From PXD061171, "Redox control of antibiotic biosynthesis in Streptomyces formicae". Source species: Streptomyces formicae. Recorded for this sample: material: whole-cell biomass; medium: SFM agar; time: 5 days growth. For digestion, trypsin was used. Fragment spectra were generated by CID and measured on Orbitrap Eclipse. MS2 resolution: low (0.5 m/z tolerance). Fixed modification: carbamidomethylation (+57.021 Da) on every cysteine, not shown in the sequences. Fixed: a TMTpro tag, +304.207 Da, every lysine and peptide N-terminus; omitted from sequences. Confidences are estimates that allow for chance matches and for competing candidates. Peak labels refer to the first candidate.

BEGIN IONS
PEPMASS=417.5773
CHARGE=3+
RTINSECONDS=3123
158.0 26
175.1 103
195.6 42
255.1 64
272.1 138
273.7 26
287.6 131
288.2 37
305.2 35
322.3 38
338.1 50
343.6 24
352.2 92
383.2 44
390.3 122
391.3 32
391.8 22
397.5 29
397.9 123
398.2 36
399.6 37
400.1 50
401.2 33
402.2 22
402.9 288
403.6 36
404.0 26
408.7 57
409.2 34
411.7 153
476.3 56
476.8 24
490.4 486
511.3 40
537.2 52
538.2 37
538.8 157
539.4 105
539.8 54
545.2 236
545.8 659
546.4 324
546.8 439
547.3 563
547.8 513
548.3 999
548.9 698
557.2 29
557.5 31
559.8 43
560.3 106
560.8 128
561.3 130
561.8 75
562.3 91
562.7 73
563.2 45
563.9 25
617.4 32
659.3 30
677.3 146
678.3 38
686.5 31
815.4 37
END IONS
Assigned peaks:
175.1	y1
272.1	y2
548.3	y4
677.3	y5
287.6	b2^2
352.2	b3^2
490.4	b5^2
538.8	b6^2
390.3	a1
546.4	a2
411.7	precursor-H2O^3
678.3	y5 isotope
Rank 1: IREEFPR
Probability: 90%
PTMs: only the fixed ones | Intensity explained: 34% | Cleavages seen: 4 of 6 | Source protein: Iron utilization protein (KY5_1423, A0A291Q3Y7) | Position in protein: 70-76 | Organism: Streptomyces formicae | Observed mass: 1249.710 Da | Order taken from the database: I1-R2, E4-F5